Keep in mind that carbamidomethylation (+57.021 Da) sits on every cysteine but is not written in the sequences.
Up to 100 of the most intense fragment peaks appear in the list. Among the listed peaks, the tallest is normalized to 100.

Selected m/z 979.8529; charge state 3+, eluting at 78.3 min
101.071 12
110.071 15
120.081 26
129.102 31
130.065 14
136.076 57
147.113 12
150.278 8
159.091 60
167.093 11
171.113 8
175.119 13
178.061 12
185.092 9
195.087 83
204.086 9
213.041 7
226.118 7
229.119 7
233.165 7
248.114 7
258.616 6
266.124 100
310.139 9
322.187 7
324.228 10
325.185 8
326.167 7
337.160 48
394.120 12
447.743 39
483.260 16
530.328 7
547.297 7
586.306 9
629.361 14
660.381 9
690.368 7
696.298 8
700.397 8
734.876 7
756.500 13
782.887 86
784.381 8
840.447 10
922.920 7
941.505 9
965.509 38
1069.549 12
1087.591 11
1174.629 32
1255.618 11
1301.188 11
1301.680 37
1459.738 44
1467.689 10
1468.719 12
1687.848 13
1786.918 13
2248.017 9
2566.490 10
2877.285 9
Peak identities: 147.113 [y1 +K], 530.328 [y4 +NLR], 756.500 [y6 +LL], 1087.591 [y9 +ESD], 1174.629 [y10 +S], 1459.738 [y13 +GDI], 1687.848 [y15 +EV], 1786.918 [y16 +V], 1301.188 [y23 2+], 195.087 [b2 +GH], 266.124 [b3 +A], 337.160 [b4 +A], 547.297 [b6 +PI], 660.381 [b7 +L], 447.743 [b9 2+ +YA], 965.509 [b10 +A], 483.260 [b10 2+], 690.368 [b13 2+ +WVE], 129.102 [y1-H2O], 248.114 [b3-H2O], 167.093 [a2], 229.119 [VE internal], 324.228 [PIL internal], 629.361 [PILYAA internal], 110.071 [imm H], 136.076 [imm Y], 159.091 [imm W]
Interpretation: GHAAPILYAAWVEVGDISESDLLNLRK, 90%
Modified residues: none | Chemical formula: C133H209N35O40 | Error: -0.9 ppm | Matched intensity: 62% | Source protein: Transketolase-like protein 2 (TKTL2, Q9H0I9) | Position in protein: 77-103 | Taxon: Homo sapiens | Neutral mass: 2936.537 Da | Stretches of unproven order: G1-H2, P5-I6, Y8-A9, G15-I17, E19-D21, N24-R26

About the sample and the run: The origin of the sample is Homo sapiens. Experimental condition: material: ejaculated spermatozoa. Digestion protease: trypsin. Fragmentation: HCD.